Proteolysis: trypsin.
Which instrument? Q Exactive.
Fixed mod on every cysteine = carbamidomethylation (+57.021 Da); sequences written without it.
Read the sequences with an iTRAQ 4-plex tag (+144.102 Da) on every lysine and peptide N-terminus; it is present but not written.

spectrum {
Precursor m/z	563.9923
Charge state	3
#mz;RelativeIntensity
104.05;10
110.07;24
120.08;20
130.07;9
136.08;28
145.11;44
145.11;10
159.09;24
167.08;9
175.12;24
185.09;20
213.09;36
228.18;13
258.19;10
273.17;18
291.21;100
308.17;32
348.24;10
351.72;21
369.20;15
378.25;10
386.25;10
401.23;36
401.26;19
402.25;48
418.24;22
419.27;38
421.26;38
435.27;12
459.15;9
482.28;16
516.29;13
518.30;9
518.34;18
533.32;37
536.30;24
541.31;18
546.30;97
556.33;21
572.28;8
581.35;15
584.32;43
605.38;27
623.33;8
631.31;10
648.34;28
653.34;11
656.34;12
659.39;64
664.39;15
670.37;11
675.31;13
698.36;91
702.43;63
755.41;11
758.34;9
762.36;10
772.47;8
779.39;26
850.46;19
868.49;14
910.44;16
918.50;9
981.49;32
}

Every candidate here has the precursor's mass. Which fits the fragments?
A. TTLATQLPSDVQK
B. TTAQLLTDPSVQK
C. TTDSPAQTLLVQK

B fits best.

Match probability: 99%
Peak labels: cleaved tag at 145.11, y1+ at 291.21, y5++ at 351.72, y2-H2O+ at 401.26, y2-NH3+ at 402.25, b3+ at 418.24, y2+ at 419.27, a4+ at 518.30, y3+ at 518.34, b4+ at 546.30, y4+ at 605.38, b5+ at 659.39, y5+ at 702.43, b6+ at 772.47, y7+ at 918.50